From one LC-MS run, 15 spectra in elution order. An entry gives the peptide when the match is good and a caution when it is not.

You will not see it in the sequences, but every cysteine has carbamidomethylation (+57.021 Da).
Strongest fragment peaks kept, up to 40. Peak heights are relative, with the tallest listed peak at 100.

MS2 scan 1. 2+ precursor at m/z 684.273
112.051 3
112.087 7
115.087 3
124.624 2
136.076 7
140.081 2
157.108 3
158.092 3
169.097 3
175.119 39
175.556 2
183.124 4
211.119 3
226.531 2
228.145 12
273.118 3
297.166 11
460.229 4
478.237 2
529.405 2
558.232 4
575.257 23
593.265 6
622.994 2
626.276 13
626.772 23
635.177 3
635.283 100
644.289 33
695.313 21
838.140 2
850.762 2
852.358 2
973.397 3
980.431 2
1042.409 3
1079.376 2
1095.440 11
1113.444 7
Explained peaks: 175.119 is y1+ +R; 695.313 is y5+; 973.397 is y7+ +YD; 228.145 is b2+ +RA; 157.108 is y1-H2O+; 158.092 is y1-NH3+; 273.118 is y2-NH3+; 1042.409 is y8-H3PO4+; 1113.444 is y9-H3PO4+; 211.119 is b2-NH3+; 297.166 is b3-H3PO4+; 460.229 is b4-H3PO4+; 575.257 is b5-H3PO4+; 852.358 is b7-H3PO4+; 980.431 is b8-H3PO4+; 1095.440 is b9-H3PO4+; 635.283 is prec-H3PO4++; 112.087 is imm R-NH3; 136.076 is imm Y
Assignment: RAS[Phospho]YDYNQDR
ID confidence: 99%
Not ruled out: none
Calculated monoisotopic mass: 1366.5303 Da
Explained intensity: 70%
Measured neutral mass: 1366.531 Da
Order taken from the database: R1-A2, Y4-D5, Y6-D9

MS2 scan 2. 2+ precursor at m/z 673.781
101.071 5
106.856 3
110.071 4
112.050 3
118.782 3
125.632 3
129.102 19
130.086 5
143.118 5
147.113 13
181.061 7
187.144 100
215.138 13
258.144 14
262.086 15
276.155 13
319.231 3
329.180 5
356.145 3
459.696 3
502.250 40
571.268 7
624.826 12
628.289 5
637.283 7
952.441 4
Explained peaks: 147.113 is y1+ +K; 276.155 is y2+ +E; 502.250 is y4+ +PE; 215.138 is b2+ +TL; 329.180 is b3+ +N; 129.102 is y1-H2O+; 130.086 is y1-NH3+; 258.144 is y2-H2O+; 571.268 is y5-H3PO4+; 187.144 is a2+; 262.086 is internal NM[Oxidation]; 356.145 is internal PEE
Assignment: TLNM[Oxidation]TTS[Phospho]PEEK
ID confidence: 90%
Not ruled out: TLNM[Oxidation]T[Phospho]TSPEEK (confidence 5%)
Calculated monoisotopic mass: 1345.5473 Da
Explained intensity: 78%
Measured neutral mass: 1345.547 Da
Order taken from the database: T1-L2, M4-S7, P8-E9

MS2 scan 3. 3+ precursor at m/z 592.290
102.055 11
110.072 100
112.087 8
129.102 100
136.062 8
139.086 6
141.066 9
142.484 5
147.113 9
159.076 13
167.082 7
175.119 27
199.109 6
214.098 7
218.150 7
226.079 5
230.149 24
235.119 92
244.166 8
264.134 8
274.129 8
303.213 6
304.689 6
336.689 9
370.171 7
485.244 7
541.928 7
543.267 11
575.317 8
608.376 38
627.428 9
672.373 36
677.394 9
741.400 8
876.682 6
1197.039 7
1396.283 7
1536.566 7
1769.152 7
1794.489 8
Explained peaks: 147.113 is y1+ +K; 218.150 is y2+ +A; 575.317 is y5+ +PLM[Oxidation]; 672.373 is y6+ +P; 336.689 is y6++; 235.119 is b2+ +HP; 129.102 is y1-H2O+; 608.376 is y6-CH4SO+; 741.400 is y7-H3PO4+; 141.066 is internal TG-H2O; 159.076 is internal TG; 199.109 is internal PT; 230.149 is internal TK; 370.171 is internal PTGN; 110.072 is imm H
Assignment: HPTGNSITKS[Phospho]PPLM[Oxidation]AK
ID confidence: 60%
Not ruled out: HPTGNSIT[Phospho]KSPPLM[Oxidation]AK (confidence 10%); HPTGNS[Phospho]ITKSPPLM[Oxidation]AK (confidence 10%)
Measured neutral mass: 1773.848 Da

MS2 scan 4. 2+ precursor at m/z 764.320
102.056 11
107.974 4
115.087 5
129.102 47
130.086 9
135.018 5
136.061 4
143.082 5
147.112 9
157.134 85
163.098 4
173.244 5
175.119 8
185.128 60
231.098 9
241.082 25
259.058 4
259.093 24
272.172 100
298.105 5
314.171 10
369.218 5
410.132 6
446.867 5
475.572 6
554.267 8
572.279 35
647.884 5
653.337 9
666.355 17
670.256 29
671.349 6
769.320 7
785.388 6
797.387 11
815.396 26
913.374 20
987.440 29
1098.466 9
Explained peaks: 175.119 is y1+ +R; 272.172 is y2+ +P; 670.256 is y6+; 769.320 is y7+ +V; 913.374 is y9+ +GS; 185.128 is b2+ +AL; 314.171 is b3+ +E; 572.279 is y6-H3PO4+; 671.349 is y7-H3PO4+; 815.396 is y9-H3PO4+; 987.440 is y11-H3PO4+; 157.134 is a2+; 231.098 is internal EE-CO; 241.082 is internal EE-H2O; 259.093 is internal EE; 102.056 is imm E
Assignment: ALEEGDGSVSGSS[Phospho]PR
ID confidence: 90%
Not ruled out: ALEEGDGSVSGS[Phospho]SPR (confidence 5%)
Calculated monoisotopic mass: 1526.6250 Da
Explained intensity: 72%
Measured neutral mass: 1526.625 Da
Order taken from the database: A1-L2, E4-D6, G7-S8, S10-S13

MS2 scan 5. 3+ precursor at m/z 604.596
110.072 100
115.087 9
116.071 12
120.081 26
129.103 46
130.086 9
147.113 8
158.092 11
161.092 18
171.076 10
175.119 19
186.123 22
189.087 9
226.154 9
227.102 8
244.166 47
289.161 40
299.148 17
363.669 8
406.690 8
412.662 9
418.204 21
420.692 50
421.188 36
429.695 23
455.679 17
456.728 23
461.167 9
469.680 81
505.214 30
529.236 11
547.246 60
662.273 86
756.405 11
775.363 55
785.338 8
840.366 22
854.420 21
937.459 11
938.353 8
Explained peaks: 175.119 is y1+ +R; 289.161 is y3+ +GG; 418.204 is y4+ +E; 547.246 is y5+ +E; 662.273 is y6+ +D; 775.363 is y7+ +L; 412.662 is b6++; 938.353 is b7+ +N; 469.680 is b7++; 158.092 is y1-NH3+; 529.236 is y5-H2O+; 299.148 is b5-H3PO4++; 363.669 is b6-H3PO4++; 840.366 is b7-H3PO4+; 420.692 is b7-H3PO4++; 461.167 is b7-NH3++; 110.072 is imm H; 120.081 is imm F
Assignment: HFRSS[Phospho]ENVLDEEGGR
ID confidence: 55%
Not ruled out: HFRS[Phospho]SENVLDEEGGR (confidence 45%)
Measured neutral mass: 1810.766 Da

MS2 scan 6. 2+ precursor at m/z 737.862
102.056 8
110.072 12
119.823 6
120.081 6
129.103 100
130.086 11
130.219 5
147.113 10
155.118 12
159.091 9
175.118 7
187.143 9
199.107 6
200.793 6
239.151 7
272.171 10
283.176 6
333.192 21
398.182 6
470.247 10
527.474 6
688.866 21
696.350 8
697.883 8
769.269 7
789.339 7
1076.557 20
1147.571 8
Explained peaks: 147.113 is y1+ +K; 333.192 is y2+ +W; 470.247 is y3+ +H; 696.350 is y5+ +PE; 129.103 is y1-H2O+; 130.086 is y1-NH3+; 1076.557 is y9-H3PO4+; 1147.571 is y10-H3PO4+; 283.176 is b3-H2O+; 688.866 is prec-H3PO4++; 102.056 is imm E; 110.072 is imm H; 159.091 is imm W
Assignment: KTAPTLS[Phospho]PEHWK
ID confidence: 70%
Not ruled out: KTAPT[Phospho]LSPEHWK (confidence 15%)
Measured neutral mass: 1473.709 Da

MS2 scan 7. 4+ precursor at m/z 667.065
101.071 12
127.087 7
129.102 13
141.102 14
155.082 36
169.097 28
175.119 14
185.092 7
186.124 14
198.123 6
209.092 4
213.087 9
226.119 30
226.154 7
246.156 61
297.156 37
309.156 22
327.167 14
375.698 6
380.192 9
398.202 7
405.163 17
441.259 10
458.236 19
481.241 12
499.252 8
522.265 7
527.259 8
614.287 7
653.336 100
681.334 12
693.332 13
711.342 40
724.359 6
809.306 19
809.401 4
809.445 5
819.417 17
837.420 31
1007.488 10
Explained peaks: 175.119 is y1+ +R; 246.156 is y2+ +A; 458.236 is y4+ +PD; 405.163 is y7++ +PSS[Phospho]; 441.259 is b5+; 653.336 is b7+ +PD; 375.698 is b8++ +P; 837.420 is b9+ +S; 527.259 is y5-H3PO4+; 614.287 is y6-H3PO4+; 711.342 is y7-H3PO4+; 1007.488 is y10-H3PO4+; 819.417 is b9-H2O+; 127.087 is internal PG-CO; 141.102 is internal AP-CO; 155.082 is internal PG; 169.097 is internal AP; 185.092 is internal PS; 198.123 is internal QP-CO; 213.087 is internal PD; 226.119 is internal QP; 297.156 is internal PAQ; 327.167 is internal PGAT; 398.202 is internal PGATA; 481.241 is internal PAQPS; 499.252 is internal PGATAT; 522.265 is internal PGAPAQ; 101.071 is imm Q
Assignment: VRGGAPDPSPGATATPGAPAQPSS[Phospho]PDAR
ID confidence: 85%
Not ruled out: none
Calculated monoisotopic mass: 2664.2293 Da
Explained intensity: 82%
Measured neutral mass: 2664.231 Da
Order taken from the database: V1-A5, P6-D7, P10-Q21, P22-S24, P25-D26

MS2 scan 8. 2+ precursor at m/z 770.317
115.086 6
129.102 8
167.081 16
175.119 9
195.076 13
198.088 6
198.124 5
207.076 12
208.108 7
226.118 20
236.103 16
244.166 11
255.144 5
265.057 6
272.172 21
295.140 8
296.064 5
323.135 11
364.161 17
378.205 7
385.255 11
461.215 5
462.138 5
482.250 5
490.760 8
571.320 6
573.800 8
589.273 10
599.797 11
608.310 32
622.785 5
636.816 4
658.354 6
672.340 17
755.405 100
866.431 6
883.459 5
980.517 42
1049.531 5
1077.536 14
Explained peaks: 175.119 is y1+ +R; 272.172 is y2+ +P; 385.255 is y3+ +L; 571.320 is y5+ +GE; 658.354 is y6+ +S; 755.405 is y7+ +P; 378.205 is y7++; 883.459 is y8+ +Q; 980.517 is y9+ +P; 490.760 is y9++; 622.785 is y11++ +PS[Phospho]; 296.064 is b3+ +AGS[Phospho]; 255.144 is y2-NH3+; 866.431 is y8-NH3+; 482.250 is y9-NH3++; 1049.531 is y10-H3PO4+; 573.800 is y11-H3PO4++; 198.088 is b3-H3PO4+; 295.140 is b4-H3PO4+; 462.138 is b5-H3PO4+; 198.124 is internal PQ-CO; 226.118 is internal PQ; 265.057 is internal S[Phospho]P
Assignment: AGS[Phospho]PS[Phospho]PQPSGELPR
ID confidence: 99%
Not ruled out: none
Calculated monoisotopic mass: 1538.6168 Da
Explained intensity: 59%
Measured neutral mass: 1538.619 Da
Order taken from the database: A1-S3, P4-S5, G10-E11

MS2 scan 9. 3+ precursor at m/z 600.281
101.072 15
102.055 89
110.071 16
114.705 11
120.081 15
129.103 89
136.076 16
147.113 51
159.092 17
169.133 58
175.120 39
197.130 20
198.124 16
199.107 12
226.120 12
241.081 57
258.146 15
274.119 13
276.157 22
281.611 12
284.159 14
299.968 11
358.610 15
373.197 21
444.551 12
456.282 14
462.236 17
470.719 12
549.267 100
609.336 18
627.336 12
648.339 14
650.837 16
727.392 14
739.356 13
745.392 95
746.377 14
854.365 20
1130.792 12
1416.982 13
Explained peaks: 147.113 is y1+ +K; 276.157 is y2+ +E; 462.236 is y3+ +W; 549.267 is y4+ +S; 648.339 is y5+ +V; 745.392 is y6+ +P; 373.197 is y6++; 854.365 is b7+; 129.103 is y1-H2O+; 258.146 is y2-H2O+; 727.392 is y6-H2O+; 198.124 is b2-H2O+; 199.107 is b2-NH3+; 627.336 is b6-H3PO4+; 169.133 is internal PV-CO; 197.130 is internal PV; 274.119 is internal SW; 284.159 is internal PVS; 101.072 is imm Q; 102.055 is imm E; 159.092 is imm W
Assignment: KSSLT[Phospho]QEEAPVSWEK
ID confidence: 40%
Not ruled out: KSS[Phospho]LTQEEAPVSWEK (confidence 35%); KS[Phospho]SLTQEEAPVSWEK (confidence 20%)
Measured neutral mass: 1797.821 Da

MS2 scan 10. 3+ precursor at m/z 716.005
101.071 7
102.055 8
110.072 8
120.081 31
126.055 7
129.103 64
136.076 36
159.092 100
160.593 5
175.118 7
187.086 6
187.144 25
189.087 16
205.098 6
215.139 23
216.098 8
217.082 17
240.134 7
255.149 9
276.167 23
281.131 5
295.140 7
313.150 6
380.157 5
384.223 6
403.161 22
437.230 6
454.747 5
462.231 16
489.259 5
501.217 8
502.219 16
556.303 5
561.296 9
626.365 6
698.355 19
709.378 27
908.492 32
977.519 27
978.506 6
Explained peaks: 175.118 is y1+ +R; 276.167 is y2+ +T; 462.231 is y4+ +GE; 561.296 is y5+ +V; 698.355 is y6+ +H; 908.492 is y8+ +PL; 454.747 is y8++; 217.082 is b2+ +SE; 403.161 is b3+ +W; 977.519 is y9-H3PO4+; 489.259 is y9-H3PO4++; 709.378 is y13-H3PO4++; 189.087 is a2+; 216.098 is internal SQ; 295.140 is internal PSQ-H2O; 313.150 is internal PSQ; 101.071 is imm Q; 102.055 is imm E; 110.072 is imm H; 159.092 is imm W
Assignment: SEWLDPSQKS[Phospho]PLHVGETR
ID confidence: 99%
Not ruled out: none
Calculated monoisotopic mass: 2144.9892 Da
Explained intensity: 57%
Measured neutral mass: 2144.993 Da
Order taken from the database: S1-E2, L4-S10, P11-L12, G15-E16

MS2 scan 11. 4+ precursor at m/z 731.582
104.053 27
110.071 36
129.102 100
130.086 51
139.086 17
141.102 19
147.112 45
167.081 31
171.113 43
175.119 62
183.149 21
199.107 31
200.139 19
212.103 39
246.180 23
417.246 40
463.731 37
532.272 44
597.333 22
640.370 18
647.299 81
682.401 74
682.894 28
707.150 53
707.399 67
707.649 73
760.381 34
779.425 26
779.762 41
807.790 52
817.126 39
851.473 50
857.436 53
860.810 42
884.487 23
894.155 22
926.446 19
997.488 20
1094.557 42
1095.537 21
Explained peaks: 175.119 is y1+ +R; 417.246 is y3+ +IE; 532.272 is y4+ +D; 647.299 is y5+ +D; 760.381 is y6+ +I; 857.436 is y7+ +P; 199.107 is b2+ +TP; 463.731 is y8-H3PO4++; 997.488 is y9-H3PO4+; 1094.557 is y10-H3PO4+; 171.113 is a2+; 104.053 is imm M; 110.071 is imm H
Assignment: TPNLVKHS[Phospho]PSEDKMSPAS[Phospho]PIDDIER
ID confidence: 45%
Not ruled out: TPNLVKHSPSEDKMS[Phospho]PAS[Phospho]PIDDIER (confidence 30%); TPNLVKHSPS[Phospho]EDKMSPAS[Phospho]PIDDIER (confidence 10%)
Measured neutral mass: 2922.299 Da

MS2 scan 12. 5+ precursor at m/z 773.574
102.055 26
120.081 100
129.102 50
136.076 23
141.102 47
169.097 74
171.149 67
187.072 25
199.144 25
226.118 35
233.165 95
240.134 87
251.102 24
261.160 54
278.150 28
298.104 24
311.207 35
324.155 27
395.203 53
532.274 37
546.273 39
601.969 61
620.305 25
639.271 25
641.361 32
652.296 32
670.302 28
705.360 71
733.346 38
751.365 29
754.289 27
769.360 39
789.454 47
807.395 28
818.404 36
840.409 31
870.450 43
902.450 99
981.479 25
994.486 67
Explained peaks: 705.360 is y6+; 733.346 is y14++; 818.404 is y16++ +AV; 902.450 is y18++ +PA; 601.969 is y18+++; 981.479 is y20++ +SA; 261.160 is b2+ +IF; 129.102 is y1-H2O+; 641.361 is y6-CH4SO+; 870.450 is y18-CH4SO++; 233.165 is a2+; 240.134 is internal APA; 324.155 is internal PPE; 102.055 is imm E; 120.081 is imm F
Assignment: IFPPETSASVAAT[Phospho]PPPSTASAPAAVNSSASADKPLSNM[Oxidation]K
ID confidence: 20%
Not ruled out: IFPPETSAS[Phospho]VAATPPPSTASAPAAVNSSASADKPLSNM[Oxidation]K (confidence 15%); IFPPETS[Phospho]ASVAATPPPSTASAPAAVNSSASADKPLSNM[Oxidation]K (confidence 10%); IFPPET[Phospho]SASVAATPPPSTASAPAAVNSSASADKPLSNM[Oxidation]K (confidence 5%)
Measured neutral mass: 3862.834 Da

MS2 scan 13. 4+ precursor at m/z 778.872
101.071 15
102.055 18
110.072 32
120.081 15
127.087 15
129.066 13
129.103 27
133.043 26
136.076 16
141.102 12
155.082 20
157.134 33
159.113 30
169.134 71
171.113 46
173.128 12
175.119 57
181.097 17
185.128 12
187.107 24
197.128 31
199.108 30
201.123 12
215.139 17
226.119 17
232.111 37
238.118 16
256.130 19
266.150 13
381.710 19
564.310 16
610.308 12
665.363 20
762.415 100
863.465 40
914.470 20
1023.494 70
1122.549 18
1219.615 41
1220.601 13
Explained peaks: 175.119 is y1+ +R; 564.310 is y4+ +FLE; 665.363 is y5+ +T; 762.415 is y6+ +P; 381.710 is y6++; 863.465 is y7+ +T; 1023.494 is y8+ +C; 1122.549 is y9+ +V; 1219.615 is y10+ +P; 610.308 is y10++; 187.107 is b2+ +VS; 226.119 is b3-H2O+; 159.113 is a2+; 127.087 is internal GP-CO; 155.082 is internal GP; 169.134 is internal PV-CO; 171.113 is internal PT-CO; 173.128 is internal TV-CO; 181.097 is internal PT-H2O; 197.128 is internal PV; 199.108 is internal PT; 201.123 is internal TV; 215.139 is internal TL; 238.118 is internal GPT-H2O; 256.130 is internal GPT; 101.071 is imm Q; 102.055 is imm E; 120.081 is imm F; 133.043 is imm C(cam)
Assignment: VSGTLDT[Phospho]PEKTVDSQGPTPVCTPTFLER
ID confidence: 40%
Not ruled out: VSGTLDTPEKTVDS[Phospho]QGPTPVCTPTFLER (confidence 15%); VSGTLDTPEKTVDSQGPT[Phospho]PVCTPTFLER (confidence 15%); VSGTLDTPEKT[Phospho]VDSQGPTPVCTPTFLER (confidence 10%)
Measured neutral mass: 3111.459 Da

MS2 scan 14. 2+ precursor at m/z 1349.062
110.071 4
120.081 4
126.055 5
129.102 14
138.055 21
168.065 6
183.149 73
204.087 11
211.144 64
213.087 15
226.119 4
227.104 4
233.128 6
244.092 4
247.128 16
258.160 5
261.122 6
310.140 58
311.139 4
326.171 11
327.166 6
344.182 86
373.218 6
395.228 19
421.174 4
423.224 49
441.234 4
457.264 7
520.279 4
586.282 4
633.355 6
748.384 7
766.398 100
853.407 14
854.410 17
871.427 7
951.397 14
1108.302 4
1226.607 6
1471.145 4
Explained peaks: 247.128 is y2+ +LD; 344.182 is y3+ +P; 457.264 is y4+ +L; 766.398 is y7+ +PPD; 871.427 is b7+; 326.171 is y3-H2O+; 748.384 is y7-H2O+; 854.410 is b7-NH3+; 258.160 is a2+; 310.140 is internal PPD; 423.224 is internal PPDL; 520.279 is internal PPDLP; 633.355 is internal PPDLPL; 120.081 is imm F
Assignment: WVKDENVEFDS[Phospho]DEEEPPDLPLD
ID confidence: 60%
Not ruled out: none
Measured neutral mass: 2696.109 Da

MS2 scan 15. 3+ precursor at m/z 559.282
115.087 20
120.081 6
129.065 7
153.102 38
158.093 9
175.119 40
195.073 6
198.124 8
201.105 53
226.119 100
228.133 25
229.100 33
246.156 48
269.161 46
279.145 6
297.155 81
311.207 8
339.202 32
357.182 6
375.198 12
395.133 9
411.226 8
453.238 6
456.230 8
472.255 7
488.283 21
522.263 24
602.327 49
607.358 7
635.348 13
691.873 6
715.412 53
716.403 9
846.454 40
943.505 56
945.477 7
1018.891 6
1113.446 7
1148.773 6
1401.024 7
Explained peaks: 175.119 is y1+ +R; 246.156 is y2+ +A; 375.198 is y3+ +E; 488.283 is y4+ +L; 602.327 is y5+ +N; 715.412 is y6+ +L; 846.454 is y7+ +M; 943.505 is y8+ +P; 472.255 is y8++; 395.133 is b3+ +NS[Phospho]L; 158.093 is y1-NH3+; 297.155 is b3-H3PO4+; 522.263 is b5-H3PO4+; 635.348 is b6-H3PO4+; 198.124 is internal PQ-CO; 201.105 is internal PM-CO; 226.119 is internal PQ; 228.133 is internal LN; 229.100 is internal PM; 339.202 is internal LPQ; 456.230 is internal PMLN
Assignment: NS[Phospho]LPQIPMLNLEAR
ID confidence: 98%
Not ruled out: none
Calculated monoisotopic mass: 1674.8164 Da
Explained intensity: 77%
Measured neutral mass: 1674.824 Da
Order taken from the database: N1-L3, P4-I6

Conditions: Taxon: Homo sapiens. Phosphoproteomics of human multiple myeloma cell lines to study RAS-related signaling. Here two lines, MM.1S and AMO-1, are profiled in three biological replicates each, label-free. Sample details: health: multiple myeloma; strain: MM.1S; extract: phosphopeptide enrichment (Fe3+-IMAC). Digestion enzyme: trypsin. Fragmentation: HCD; instrument: Q Exactive Plus.